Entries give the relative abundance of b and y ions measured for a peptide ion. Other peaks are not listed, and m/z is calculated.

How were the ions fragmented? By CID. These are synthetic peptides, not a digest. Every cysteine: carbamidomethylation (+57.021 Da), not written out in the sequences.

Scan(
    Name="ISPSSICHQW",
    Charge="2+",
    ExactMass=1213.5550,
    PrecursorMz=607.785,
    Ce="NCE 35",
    ions=[(507.727, 100, "y8 2+"), (551.243, 6, "y9 2+"), (1014.446, 6, "y8"), (585.324, 4, "b6"), (630.245, 3, "y4"), (470.215, 2, "y3"), (830.361, 2, "y6"), (743.329, 1, "y5")]
)

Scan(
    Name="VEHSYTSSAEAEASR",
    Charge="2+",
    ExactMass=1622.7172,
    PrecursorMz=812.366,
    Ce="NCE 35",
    ions=[(698.310, 100, "y13 2+"), (1008.459, 50, "y10"), (1258.555, 37, "y12"), (1171.523, 32, "y11"), (907.412, 29, "y9"), (820.380, 12, "y8"), (533.268, 10, "y5"), (616.273, 10, "b5"), (733.348, 10, "y7"), (366.177, 9, "b3"), (717.320, 9, "b6"), (453.209, 8, "b4"), (662.310, 8, "y6"), (1091.464, 7, "b10"), (762.832, 6, "y14 2+"), (1291.544, 6, "b12"), (333.188, 5, "y3"), (804.352, 4, "b7"), (462.231, 3, "y4"), (891.384, 3, "b8"), (962.421, 3, "b9"), (1162.501, 3, "b11"), (1362.581, 2, "b13"), (1395.614, 2, "y13"), (367.177, 1, "y7 2+"), (681.794, 1, "b13 2+"), (1449.613, 1, "b14")]
)

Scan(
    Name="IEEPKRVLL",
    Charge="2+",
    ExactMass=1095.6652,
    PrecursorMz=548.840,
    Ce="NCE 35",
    ions=[(725.503, 100, "y6"), (483.293, 65, "b8 2+"), (492.298, 58, "y8 2+"), (243.134, 41, "b2"), (854.546, 32, "y7"), (363.255, 23, "y6 2+"), (469.229, 23, "b4"), (372.177, 14, "b3"), (426.751, 13, "b7 2+"), (427.777, 13, "y7 2+"), (500.355, 13, "y4"), (852.494, 10, "b7"), (245.186, 4, "y2"), (628.450, 4, "y5"), (965.578, 4, "b8"), (983.588, 4, "y8"), (344.254, 3, "y3"), (753.425, 3, "b6")]
)

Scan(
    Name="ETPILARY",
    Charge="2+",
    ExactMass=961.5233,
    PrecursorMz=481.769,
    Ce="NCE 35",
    ions=[(366.724, 100, "y6 2+"), (409.219, 46, "y3"), (338.182, 28, "y2"), (522.303, 27, "y4"), (732.440, 27, "y6"), (635.388, 18, "y5"), (182.081, 9, "y1"), (231.098, 8, "b2"), (781.457, 7, "b7"), (318.197, 4, "y5 2+"), (328.150, 4, "b3"), (391.232, 4, "b7 2+"), (554.318, 3, "b5"), (441.234, 1, "b4")]
)

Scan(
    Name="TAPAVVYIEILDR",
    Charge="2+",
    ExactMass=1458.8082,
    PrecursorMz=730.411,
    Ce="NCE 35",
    ions=[(644.369, 100, "y11 2+"), (921.504, 14, "y7"), (1020.572, 14, "y8"), (702.382, 7, "b7"), (516.314, 6, "y4"), (758.441, 6, "y6"), (290.146, 5, "y2"), (539.319, 4, "b6"), (1170.677, 4, "b11"), (403.230, 3, "y3"), (440.250, 3, "b5"), (944.509, 3, "b9"), (1119.641, 3, "y9"), (1287.731, 3, "y11"), (815.466, 2, "b8"), (1057.593, 2, "b10")]
)

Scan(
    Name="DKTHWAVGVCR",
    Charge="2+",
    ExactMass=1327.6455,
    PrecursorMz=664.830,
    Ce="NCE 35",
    ions=[(607.317, 100, "y10 2+"), (847.424, 76, "y7"), (491.239, 45, "y4"), (984.483, 35, "y8"), (543.269, 32, "y9 2+"), (590.308, 29, "y5"), (492.745, 27, "y8 2+"), (838.421, 23, "b7"), (482.236, 16, "b4"), (1085.531, 15, "y9"), (739.352, 11, "b6"), (335.150, 6, "y2"), (994.510, 6, "b9"), (244.129, 4, "b2"), (1154.541, 4, "b10"), (345.177, 3, "b3"), (434.218, 3, "y3"), (577.774, 3, "b10 2+"), (661.345, 3, "y6"), (895.442, 3, "b8"), (497.759, 1, "b9 2+")]
)